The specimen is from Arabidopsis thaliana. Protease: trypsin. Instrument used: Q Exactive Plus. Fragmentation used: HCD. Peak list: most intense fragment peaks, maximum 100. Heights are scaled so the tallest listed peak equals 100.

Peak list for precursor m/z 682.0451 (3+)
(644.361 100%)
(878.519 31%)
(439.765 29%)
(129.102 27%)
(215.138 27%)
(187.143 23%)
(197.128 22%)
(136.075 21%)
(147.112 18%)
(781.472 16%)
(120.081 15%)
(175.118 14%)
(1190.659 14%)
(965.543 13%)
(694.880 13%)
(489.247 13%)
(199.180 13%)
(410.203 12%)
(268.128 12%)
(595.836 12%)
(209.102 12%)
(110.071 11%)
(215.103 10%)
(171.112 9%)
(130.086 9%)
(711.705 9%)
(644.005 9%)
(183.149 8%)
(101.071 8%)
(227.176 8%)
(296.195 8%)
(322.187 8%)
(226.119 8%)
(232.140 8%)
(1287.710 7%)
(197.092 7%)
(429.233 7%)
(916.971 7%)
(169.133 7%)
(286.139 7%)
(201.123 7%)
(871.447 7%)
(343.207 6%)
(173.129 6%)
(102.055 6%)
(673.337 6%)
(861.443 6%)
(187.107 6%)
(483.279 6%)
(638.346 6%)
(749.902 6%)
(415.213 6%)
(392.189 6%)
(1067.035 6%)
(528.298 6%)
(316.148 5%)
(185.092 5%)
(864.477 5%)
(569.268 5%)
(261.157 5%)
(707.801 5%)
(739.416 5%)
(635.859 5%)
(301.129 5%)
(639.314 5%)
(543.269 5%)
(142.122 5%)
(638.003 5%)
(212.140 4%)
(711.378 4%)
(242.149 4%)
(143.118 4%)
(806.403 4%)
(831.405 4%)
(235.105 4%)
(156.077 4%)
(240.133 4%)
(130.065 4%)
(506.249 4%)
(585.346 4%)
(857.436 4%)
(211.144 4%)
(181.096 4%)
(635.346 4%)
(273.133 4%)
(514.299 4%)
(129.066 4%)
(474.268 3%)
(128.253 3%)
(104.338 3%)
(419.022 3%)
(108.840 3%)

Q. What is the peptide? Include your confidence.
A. {"LTVDVQTPPQSPPVK(+114.04)PAR": 0.99}

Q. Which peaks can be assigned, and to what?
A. 101.071 -> Imm-Q, 173.129 -> internal TV-CO, 175.118 -> y1, 185.092 -> internal SP, 187.107 -> internal VD-CO, 187.143 -> a2, 197.128 -> b2-H2O, 201.123 -> internal TV, 215.103 -> internal VD, 215.138 -> b2, 226.119 -> internal PQ, 296.195 -> b3-H2O, 316.148 -> internal TVD, 343.207 -> y3, 410.203 -> internal PPQS, 429.233 -> b4, 439.765 -> y7^2, 474.268 -> y8-H2O^2, 483.279 -> y8^2, 528.298 -> b5, 585.346 -> y4, 595.836 -> y10^2, 635.346 -> y11-H2O^2, 638.346 -> b6-H2O, 644.361 -> y11^2, 694.880 -> y12^2, 749.902 -> y13-H2O^2, 781.472 -> y6, 857.436 -> y15-NH3^2, 878.519 -> y7, 965.543 -> y8, 1190.659 -> y10, 1287.710 -> y11

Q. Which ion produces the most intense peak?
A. For m/z 644.361, the assignment is y11^2: the last 11 residues (PPQSPPVKPAR), charge 2+.

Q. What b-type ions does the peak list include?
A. b2, b4 and b5.

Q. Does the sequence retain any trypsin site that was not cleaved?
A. No.